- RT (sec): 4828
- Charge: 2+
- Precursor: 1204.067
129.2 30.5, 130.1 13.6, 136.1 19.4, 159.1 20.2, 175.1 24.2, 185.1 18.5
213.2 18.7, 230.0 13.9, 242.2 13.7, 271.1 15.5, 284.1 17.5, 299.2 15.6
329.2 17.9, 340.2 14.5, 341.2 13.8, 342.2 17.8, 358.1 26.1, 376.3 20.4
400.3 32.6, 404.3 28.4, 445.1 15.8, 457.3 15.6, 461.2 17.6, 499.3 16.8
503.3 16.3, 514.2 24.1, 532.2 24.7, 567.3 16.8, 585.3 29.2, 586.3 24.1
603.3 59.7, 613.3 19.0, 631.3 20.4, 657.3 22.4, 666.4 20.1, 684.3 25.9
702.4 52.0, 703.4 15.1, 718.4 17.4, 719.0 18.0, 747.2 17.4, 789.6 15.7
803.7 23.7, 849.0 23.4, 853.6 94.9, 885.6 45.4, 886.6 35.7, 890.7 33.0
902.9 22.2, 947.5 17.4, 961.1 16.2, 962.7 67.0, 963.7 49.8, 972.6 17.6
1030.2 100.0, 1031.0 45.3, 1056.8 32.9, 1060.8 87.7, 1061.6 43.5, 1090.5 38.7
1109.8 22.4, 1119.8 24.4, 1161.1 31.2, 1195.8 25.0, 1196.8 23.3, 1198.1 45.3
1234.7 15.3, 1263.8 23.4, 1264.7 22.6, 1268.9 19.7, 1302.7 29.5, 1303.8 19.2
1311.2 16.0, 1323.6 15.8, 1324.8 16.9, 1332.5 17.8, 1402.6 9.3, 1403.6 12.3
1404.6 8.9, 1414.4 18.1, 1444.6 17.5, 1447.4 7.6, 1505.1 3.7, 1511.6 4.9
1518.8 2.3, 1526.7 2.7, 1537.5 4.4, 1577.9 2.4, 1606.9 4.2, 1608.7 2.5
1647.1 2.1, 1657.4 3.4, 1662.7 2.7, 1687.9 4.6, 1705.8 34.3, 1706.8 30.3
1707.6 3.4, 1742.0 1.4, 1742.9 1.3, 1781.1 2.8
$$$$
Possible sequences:
1. ASSSAQAVPPSSCDFSPGDLVWAK (confidence 99%)
Mods: none
Elemental formula: C105H159N27O36S
Monoisotopic mass: 2406.1162 Da
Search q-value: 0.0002
Order not fixed by the main ion series: A1-Q6, S11-C13, P17-L20, V21-K24
Fragment matches:
| m/z | ion |
|---|---|
| 503.3 | y4 |
| 885.6 | y8 |
| 972.6 | y9 |
| 1119.8 | y10 |
| 1234.7 | y11 |
| 1511.6 | y14 |
| 1608.7 | y15 |
| 1705.8 | y16 |
| 853.6 | y16^2+ |
| 902.9 | y17^2+ |
| 532.2 | b6 |
| 603.3 | b7 |
| 702.4 | b8 |
| 129.2 | y1-18 |
| 1687.9 | y16-18 |
| 514.2 | b6-18 |
| 585.3 | b7-18 |
| 684.3 | b8-18 |
| 376.3 | a5 |
| 404.3 | y3 or b5 |
| 703.4 | b8 isotope |
| 1706.8 | y16 isotope |

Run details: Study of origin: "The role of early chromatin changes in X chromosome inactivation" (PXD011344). The sample under study is from Mus musculus. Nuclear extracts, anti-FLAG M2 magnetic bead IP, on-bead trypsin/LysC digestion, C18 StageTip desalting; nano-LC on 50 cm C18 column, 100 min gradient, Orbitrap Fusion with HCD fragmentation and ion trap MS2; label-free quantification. Experimental condition: strain: TX1072 female embryonic stem cell line or derived clone; material: embryonic stem cell nuclear extract; extract: anti-FLAG immunoprecipitation, on-bead digest. enzyme=trypsin. The instrument in this experiment was Orbitrap Fusion; ions were fragmented by HCD. Fragment m/z values are accurate only to about 0.5.